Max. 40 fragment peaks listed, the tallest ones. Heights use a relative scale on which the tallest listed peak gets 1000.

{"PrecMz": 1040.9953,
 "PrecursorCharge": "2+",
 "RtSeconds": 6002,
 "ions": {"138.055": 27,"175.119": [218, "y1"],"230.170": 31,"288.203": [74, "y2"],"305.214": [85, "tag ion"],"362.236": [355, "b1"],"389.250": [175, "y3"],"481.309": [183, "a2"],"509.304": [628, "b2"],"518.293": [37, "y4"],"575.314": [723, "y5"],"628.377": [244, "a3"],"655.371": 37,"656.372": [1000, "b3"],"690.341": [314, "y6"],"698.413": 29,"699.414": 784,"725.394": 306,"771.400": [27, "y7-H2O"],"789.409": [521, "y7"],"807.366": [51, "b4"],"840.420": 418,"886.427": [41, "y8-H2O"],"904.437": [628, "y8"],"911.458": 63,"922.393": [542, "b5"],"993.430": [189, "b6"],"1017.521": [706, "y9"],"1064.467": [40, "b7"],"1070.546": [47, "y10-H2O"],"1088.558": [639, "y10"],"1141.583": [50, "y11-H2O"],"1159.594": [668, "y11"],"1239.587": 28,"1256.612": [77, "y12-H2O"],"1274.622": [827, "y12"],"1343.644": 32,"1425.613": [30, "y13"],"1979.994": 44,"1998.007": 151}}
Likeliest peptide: [+304.2071]-GFFC[+47.9847]DAALDVDGETLR
Chance of being right: 90%
Chemical formula: C83[13C]7H138N20[15N]2O32S
Mass error: +0.8 ppm
Explained intensity: 82%
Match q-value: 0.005
From protein: Intercellular adhesion molecule 5 (Icam5, D4A435)
Order not fixed by the main ion series: none

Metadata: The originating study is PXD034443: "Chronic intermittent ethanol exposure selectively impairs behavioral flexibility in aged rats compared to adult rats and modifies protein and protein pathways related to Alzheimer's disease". Origin (species): Rattus norvegicus. Recorded for this sample: material: hippocampus; time: aged (70 weeks old at start); tmt mix: ethanol gavage and water gavage rats; fraction: 16. Proteolytic enzyme: trypsin. Instrument for these spectra: Q Exactive HF.